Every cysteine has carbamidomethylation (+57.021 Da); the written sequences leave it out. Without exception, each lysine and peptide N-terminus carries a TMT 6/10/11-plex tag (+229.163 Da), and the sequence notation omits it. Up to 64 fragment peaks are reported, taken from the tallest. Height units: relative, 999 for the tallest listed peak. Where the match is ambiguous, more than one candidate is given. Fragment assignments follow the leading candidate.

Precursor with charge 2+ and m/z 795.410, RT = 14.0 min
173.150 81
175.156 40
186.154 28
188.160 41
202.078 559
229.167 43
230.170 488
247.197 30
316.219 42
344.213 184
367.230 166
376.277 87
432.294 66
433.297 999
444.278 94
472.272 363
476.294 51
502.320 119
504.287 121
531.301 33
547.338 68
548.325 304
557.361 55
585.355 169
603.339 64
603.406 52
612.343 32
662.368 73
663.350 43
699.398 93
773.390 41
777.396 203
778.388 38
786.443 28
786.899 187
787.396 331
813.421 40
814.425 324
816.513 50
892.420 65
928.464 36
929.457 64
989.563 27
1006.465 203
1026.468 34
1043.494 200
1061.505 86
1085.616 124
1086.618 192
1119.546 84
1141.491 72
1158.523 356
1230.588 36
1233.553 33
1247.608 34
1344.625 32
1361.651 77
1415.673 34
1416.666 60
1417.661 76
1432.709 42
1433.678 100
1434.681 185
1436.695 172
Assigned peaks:
y2 433.30
tag ion 230.17
b2 472.27
precursor-NH3 2+ isotope 787.40
b5 814.43
b7 1043.49
precursor-NH3 2+ 786.90
b1 344.21
b3 585.36
a2 444.28
b4 699.40
y1 376.28
y4 662.37
y3 547.34
a3 557.36
a1 316.22
b6 928.46
b7-NH3 1026.47
Matches:
#1 NQINDNDNGK: 90%
Matched intensity: 46%; Backbone bonds with an ion: 9 of 9; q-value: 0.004; Observed mass: 1588.805 Da; Residues whose order the peaks leave open: none

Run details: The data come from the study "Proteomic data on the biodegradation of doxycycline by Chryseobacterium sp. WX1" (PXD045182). Sample source (organism): Chryseobacterium sp. P567. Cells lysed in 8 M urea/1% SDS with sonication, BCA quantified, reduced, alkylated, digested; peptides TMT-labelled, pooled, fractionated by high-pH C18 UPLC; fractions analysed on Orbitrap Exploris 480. The sample: strain: WX1; material: cells; time: 24 h; medium: doxycycline degradation medium. Peptides were generated by digestion with trypsin. The measurements used Orbitrap Exploris 480 as the mass spectrometer and HCD for fragmentation.